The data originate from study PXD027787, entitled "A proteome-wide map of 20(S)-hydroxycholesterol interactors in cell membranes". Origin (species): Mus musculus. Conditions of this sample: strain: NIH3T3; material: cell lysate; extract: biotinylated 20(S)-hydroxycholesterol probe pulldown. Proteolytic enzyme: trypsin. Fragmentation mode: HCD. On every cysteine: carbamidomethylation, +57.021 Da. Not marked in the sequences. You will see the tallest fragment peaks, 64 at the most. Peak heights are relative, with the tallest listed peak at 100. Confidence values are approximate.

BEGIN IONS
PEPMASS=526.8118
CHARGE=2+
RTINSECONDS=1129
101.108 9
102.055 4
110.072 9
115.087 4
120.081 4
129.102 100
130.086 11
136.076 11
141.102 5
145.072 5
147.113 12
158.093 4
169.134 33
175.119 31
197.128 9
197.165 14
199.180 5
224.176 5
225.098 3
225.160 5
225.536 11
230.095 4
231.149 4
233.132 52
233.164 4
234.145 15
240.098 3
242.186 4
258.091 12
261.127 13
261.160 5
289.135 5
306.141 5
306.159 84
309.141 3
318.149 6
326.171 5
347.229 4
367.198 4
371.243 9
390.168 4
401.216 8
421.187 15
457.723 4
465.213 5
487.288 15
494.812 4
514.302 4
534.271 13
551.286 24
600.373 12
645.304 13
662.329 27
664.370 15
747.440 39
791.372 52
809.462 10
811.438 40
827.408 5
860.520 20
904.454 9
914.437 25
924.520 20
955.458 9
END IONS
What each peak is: y1 at 147.11, y2 at 234.15, y3 at 347.23, y5 at 551.29, y6 at 664.37, y7 at 811.44, y8 at 924.52, b2 at 242.19, y1-18 at 129.10, y1-17 at 130.09, y5-64 at 487.29, y6-64 at 600.37, y7-64 at 747.44, y8-64 at 860.52, b2-18 at 224.18, b2-17 at 225.16, b3-18 at 371.24, a1 at 101.11, prec-64^2 at 494.81, imm F at 120.08
Match: KLFIGM[Oxidation]ISK - confident
Mods: oxidation on M6 | Elemental formula: C49H85N11O12S | Calculated monoisotopic mass: 1051.6100 Da | Intensity explained: 40% | Bond coverage: 7 of 8 | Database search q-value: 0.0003 | Species: Mus musculus | Order not shown by the fragments: G5-M6